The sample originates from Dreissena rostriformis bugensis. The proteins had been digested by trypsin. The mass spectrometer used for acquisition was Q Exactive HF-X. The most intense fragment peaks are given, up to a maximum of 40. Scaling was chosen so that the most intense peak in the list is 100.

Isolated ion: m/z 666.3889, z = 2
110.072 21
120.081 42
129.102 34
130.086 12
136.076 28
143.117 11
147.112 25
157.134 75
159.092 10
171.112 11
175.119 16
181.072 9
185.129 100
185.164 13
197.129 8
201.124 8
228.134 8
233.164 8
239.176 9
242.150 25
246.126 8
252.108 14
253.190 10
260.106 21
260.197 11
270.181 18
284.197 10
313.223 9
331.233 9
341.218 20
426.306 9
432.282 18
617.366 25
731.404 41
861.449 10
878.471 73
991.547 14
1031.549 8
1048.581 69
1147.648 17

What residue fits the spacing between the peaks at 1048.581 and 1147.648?
Peak-to-peak difference 99.067; matches valine (V), residue mass 99.068.

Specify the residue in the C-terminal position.
Lysine, i.e. K.

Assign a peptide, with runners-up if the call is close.
* ALVGLFNGQTALK: 0.99

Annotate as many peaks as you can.
147.112 = y1; 260.197 = y2; 331.233 = y3; 432.282 = y4; 617.366 = y6; 731.404 = y7; 878.471 = y8; 991.547 = y9; 1048.581 = y10; 1147.648 = y11; 185.129 = b2; 284.197 = b3; 341.218 = b4; 129.102 = y1-H2O; 130.086 = y1-NH3; 313.223 = y3-H2O; 861.449 = y8-NH3; 1031.549 = y10-NH3; 157.134 = a2; 143.117 = internal GL-CO; 171.112 = internal GL; 270.181 = internal LVG; 120.081 = imm(F)